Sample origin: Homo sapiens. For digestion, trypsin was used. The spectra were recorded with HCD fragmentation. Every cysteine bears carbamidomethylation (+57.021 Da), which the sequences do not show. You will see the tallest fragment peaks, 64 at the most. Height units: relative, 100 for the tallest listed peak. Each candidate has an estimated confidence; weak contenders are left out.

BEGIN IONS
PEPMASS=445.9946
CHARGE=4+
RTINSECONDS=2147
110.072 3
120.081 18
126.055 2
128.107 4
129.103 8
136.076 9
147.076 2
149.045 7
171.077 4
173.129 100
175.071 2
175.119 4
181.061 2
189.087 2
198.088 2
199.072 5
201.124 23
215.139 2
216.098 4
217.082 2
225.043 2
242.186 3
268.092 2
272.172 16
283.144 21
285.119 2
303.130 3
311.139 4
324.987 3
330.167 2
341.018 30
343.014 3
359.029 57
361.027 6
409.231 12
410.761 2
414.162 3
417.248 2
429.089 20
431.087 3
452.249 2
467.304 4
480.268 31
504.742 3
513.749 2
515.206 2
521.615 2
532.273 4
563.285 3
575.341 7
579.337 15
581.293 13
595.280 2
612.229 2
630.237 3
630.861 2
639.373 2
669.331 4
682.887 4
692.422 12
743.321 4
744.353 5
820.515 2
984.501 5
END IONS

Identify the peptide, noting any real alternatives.
SLESSQTDLKLVAHPR
Match probability: 0.99
Other candidates: none close

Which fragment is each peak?
imm H 110.072
internal SS-CO 147.076
a2 173.129
internal SS 175.071
y1 175.119
internal ES-CO 189.087
internal SQ-H2O 198.088
internal ES-H2O 199.072
b2 201.124
internal SQ 216.098
internal ES 217.082
internal LK 242.186
y2 272.172
internal SSQ-H2O 285.119
internal SSQ 303.130
b3 330.167
y3 409.231
y7 2+ 410.761
y8 2+ 467.304
y4 480.268
y10 2+ 575.341
y5 579.337
y11-NH3 2+ 630.861
y11 2+ 639.373
y12 2+ 682.887
y6 692.422
y7 820.515

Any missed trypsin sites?
Count: 1. Location: after K10.